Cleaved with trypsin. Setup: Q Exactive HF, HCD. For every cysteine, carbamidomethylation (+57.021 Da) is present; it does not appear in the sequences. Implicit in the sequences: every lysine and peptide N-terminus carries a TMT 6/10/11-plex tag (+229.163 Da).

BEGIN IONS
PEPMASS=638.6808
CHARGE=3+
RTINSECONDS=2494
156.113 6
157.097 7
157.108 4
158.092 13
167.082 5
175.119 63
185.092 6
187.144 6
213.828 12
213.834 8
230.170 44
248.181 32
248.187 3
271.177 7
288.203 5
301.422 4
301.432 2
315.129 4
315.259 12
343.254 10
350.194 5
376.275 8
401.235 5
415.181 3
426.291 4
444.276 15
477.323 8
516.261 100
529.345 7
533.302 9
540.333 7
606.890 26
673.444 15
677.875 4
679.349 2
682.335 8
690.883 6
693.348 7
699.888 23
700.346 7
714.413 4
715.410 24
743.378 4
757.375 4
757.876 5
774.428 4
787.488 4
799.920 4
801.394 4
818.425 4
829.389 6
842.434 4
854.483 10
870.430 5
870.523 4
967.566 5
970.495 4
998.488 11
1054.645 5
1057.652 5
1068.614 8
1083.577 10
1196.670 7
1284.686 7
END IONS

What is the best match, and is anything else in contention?
GGGDPSETLRGEQILR
How sure: 99%
Competing matches: -

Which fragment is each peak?
mz,ion
157.097,int(PS-CO)
157.108,y1-H2O
158.092,y1-NH3
167.082,int(PS-H2O)
175.119,y1
185.092,int(PS)
230.170,whole tag
271.177,y2-NH3
288.203,y2
315.129,int(GEQ)
401.235,b3
415.181,int(PSET)
516.261,b4
529.345,y4
682.335,b6-H2O
690.883,y12-H2O(2+)
693.348,b12(2+)
699.888,y12(2+)
700.346,b6
715.410,y6
757.375,b13(2+)
757.876,b13(2+) isotope
801.394,a7
829.389,b7
854.483,y7-NH3
967.566,y8-NH3
1068.614,y9-NH3
1196.670,y10-H2O
1284.686,y11-NH3

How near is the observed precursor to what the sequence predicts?
Theory gives m/z 638.6796; the error is then +1.9 ppm.